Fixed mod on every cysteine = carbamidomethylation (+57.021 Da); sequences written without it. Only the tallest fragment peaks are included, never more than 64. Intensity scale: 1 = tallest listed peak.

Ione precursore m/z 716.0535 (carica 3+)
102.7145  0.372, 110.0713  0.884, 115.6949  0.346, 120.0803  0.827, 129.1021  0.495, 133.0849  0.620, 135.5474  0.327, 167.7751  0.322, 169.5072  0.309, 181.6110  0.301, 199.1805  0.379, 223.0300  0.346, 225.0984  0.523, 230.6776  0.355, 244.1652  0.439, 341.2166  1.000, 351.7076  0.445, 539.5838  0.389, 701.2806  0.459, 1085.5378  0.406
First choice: HSLVHKVFLDFFTYAPPK (strong)
Mods: none
Chemical formula: C106H152N24O24
Calculated monoisotopic mass: 2145.1411 Da
Source protein: Pumilio homolog 3 (PUM3, Q15397)
Position in protein: 325-342
Taxon: Homo sapiens
Measured neutral mass: 2145.139 Da
Assignments: 244.1652 is y2 | 341.2166 is y3 | 1085.5378 is y9 | 225.0984 is b2 | 351.7076 is b6++ | 129.1021 is y1-H2O | 110.0713 is immonium H | 120.0803 is immonium F

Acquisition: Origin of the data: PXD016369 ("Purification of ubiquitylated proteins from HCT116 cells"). Sample source (organism): Homo sapiens. The peptides result from digestion with trypsin. Mass spectrometer used: Q Exactive.